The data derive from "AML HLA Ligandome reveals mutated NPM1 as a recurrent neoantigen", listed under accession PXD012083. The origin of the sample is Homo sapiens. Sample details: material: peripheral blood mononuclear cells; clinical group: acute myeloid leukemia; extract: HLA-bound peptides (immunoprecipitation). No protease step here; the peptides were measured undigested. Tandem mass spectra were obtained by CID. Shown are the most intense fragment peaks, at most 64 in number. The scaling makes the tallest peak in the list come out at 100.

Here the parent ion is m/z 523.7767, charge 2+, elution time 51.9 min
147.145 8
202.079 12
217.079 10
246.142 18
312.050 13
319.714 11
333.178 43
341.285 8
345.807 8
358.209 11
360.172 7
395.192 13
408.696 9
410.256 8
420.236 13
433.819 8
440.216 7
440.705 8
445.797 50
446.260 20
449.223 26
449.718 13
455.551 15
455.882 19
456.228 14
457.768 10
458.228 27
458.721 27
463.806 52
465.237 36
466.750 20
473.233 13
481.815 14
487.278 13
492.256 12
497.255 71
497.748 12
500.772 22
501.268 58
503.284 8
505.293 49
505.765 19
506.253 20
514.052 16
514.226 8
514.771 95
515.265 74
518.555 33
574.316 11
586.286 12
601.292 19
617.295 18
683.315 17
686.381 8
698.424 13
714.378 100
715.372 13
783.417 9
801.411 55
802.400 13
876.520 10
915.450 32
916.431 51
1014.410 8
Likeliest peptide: KTQDQISNI
ID confidence: 99%
Next best: n/a
Modifications: none | Chemical formula: C43H75N13O17 | Monoisotopic mass: 1045.5404 Da | Intensity explained: 38% | Bonds covered: 6 of 8 | Protein match: LIM and SH3 domain protein 1 (LASP1, Q14847) | Taxon: Homo sapiens | Measured neutral mass: 1045.539 Da | Stretches of unproven order: K1-Q3
Peak identities:
y2	246.142
y3	333.178
b3	358.209
y4	446.260
b8-H2O++	449.223
b8-NH3++	449.718
b8++	458.228
b4	473.233
precursor-H2O++	514.771
precursor-NH3++	515.265
y5	574.316
b5	601.292
a6	686.381
b6	714.378
b7	801.411
b8	915.450